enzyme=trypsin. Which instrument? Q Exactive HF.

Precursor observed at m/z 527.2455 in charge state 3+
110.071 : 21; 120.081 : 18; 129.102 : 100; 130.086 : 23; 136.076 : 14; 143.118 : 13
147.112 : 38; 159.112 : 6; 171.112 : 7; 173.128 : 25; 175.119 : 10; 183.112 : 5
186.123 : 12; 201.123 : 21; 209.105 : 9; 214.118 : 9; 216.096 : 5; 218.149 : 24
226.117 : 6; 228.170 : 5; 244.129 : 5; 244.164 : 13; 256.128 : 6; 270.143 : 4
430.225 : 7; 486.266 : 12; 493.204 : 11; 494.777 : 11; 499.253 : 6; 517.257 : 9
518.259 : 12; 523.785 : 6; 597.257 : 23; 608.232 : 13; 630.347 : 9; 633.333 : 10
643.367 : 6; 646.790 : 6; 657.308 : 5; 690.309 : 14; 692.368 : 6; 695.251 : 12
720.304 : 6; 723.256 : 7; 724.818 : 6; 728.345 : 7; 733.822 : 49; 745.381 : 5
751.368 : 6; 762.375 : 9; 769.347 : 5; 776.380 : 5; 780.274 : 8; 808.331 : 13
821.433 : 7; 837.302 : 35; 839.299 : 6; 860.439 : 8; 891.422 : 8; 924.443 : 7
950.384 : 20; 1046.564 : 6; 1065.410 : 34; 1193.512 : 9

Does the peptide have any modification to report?
Yes. Mods: carbamidomethylation on C12.

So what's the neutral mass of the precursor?
1578.715 Da, i.e. (m/z − 1.00728) × 3.

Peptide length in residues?
Peptide length = 15 residues.

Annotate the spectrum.
- 129.102: y1-H2O
- 130.086: y1-NH3
- 143.118: internal LG-CO
- 147.112: y1
- 171.112: internal LG
- 173.128: a2
- 183.112: b2-H2O
- 201.123: b2
- 218.149: y2
- 228.170: internal VK
- 244.129: internal KD
- 270.143: b3-H2O
- 430.225: internal SVKD
- 493.204: y4
- 597.257: y11++
- 608.232: y5
- 630.347: b6
- 646.790: y12++
- 690.309: y13++
- 723.256: y6
- 724.818: y14-H2O++
- 733.822: y14++
- 780.274: y7
- 837.302: y8
- 950.384: y9
- 1065.410: y10
- 1193.512: y11

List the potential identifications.
ISSVKDLGGDDC[+57.0215]DAK 99%

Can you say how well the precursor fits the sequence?
The error is -3.1 ppm relative to the theoretical m/z of 527.2471.

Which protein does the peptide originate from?
Uncharacterized protein (100115174, A0A7M7LL76), residues 352 to 366.

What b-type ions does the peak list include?
b2 and b6.